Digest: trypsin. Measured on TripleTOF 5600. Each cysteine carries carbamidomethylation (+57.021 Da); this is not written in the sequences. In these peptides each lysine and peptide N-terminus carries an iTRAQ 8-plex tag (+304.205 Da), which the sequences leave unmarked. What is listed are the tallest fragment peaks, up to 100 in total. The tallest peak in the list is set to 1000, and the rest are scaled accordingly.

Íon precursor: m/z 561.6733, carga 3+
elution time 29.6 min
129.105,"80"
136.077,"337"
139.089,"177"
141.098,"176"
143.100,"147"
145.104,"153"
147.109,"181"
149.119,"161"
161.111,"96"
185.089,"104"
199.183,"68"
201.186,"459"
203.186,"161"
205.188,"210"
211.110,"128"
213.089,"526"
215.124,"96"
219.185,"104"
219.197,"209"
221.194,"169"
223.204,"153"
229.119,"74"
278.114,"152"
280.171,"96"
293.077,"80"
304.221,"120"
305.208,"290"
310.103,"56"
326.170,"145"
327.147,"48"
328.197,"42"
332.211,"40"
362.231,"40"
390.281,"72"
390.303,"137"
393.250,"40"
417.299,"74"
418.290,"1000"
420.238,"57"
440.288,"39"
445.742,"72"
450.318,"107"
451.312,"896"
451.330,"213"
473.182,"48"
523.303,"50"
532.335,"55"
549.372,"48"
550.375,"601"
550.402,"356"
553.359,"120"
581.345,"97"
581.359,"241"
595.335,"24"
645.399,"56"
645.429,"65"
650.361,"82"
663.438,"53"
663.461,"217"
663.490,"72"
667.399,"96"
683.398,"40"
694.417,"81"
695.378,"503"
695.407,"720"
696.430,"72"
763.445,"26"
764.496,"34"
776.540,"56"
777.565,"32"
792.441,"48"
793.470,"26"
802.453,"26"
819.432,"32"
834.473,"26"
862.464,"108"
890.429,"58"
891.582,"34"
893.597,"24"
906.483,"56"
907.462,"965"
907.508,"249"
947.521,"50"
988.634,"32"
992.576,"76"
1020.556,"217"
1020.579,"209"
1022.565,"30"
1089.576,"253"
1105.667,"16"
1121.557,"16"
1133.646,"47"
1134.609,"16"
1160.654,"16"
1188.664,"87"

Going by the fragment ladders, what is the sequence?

Charge 3+ and m/z 561.6733 put the neutral mass of the precursor at 1681.998 Da.

For the y series, read from the C-terminus and start from water plus a proton (19.018):
y1 451.312: +432.294 = K(+304.21)
y2 550.375: +99.063 = V
y3 663.461: +113.086 = L/I
y4 776.540: +113.079 = L/I
y5 891.582: +115.042 = D
y6 988.634: +97.052 = P
Spacing between the final y ion and MH+: 694.37 = a gap, left open

Start at 1.007 (a proton) and follow the b series from the N-terminus:
b1 418.290: +417.283 = L/I with the terminal +304.21
b2 581.359: +163.069 = Y
b3 695.407: +114.048 = N
b4 792.441: +97.034 = P
b5 907.462: +115.021 = D
b6 1020.556: +113.094 = L/I
b7 1133.646: +113.090 = L/I
Subtract the last b ion from the whole peptide (MH+, less water): 531.35 = possibly K(+304.21) + V

The peptide matched here is IYNPDLIVK; its mass is calculated as 1682.023 Da. The masses do not tell L from I, so that choice is not read from the ladders.

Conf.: near certain
Peak assignments: {"b1": 418.290, "b5": 907.462, "y1": 451.312, "b3": 695.407, "y2": 550.375, "immonium Y": 136.077, "intact tag": 305.208, "b2": 581.359, "b6": 1020.556, "y3": 663.461, "int PDL": 326.170, "a1": 390.303, "a2": 553.359, "a3": 667.399, "y4": 776.540, "b4": 792.441, "b7": 1133.646, "y5": 891.582, "y6": 988.634}